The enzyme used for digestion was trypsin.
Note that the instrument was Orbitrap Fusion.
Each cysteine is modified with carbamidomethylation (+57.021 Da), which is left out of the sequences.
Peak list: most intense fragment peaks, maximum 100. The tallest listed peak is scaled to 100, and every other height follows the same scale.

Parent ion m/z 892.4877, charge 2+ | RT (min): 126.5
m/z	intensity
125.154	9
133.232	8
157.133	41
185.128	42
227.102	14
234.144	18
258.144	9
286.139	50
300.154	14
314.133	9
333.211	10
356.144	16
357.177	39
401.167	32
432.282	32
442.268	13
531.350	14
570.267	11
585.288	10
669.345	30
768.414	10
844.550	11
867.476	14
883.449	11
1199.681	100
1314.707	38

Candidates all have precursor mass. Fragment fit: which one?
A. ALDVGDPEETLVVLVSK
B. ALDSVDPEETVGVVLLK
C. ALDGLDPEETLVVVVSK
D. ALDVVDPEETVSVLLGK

C
Count the b and y ions that match: 4 for A, 2 for B, 11 for C and 2 for D.

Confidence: 0.99
Peak identities:
1199.681  y11
286.139  internal LDG
185.128  b2
157.133  a2
357.177  b4
1314.707  y12
432.282  y4
401.167  internal DGLD
669.345  internal PEETLV
234.144  y2
356.144  internal PEE
531.350  y5
300.154  b3
227.102  internal PE
844.550  y8
333.211  y3
585.288  b6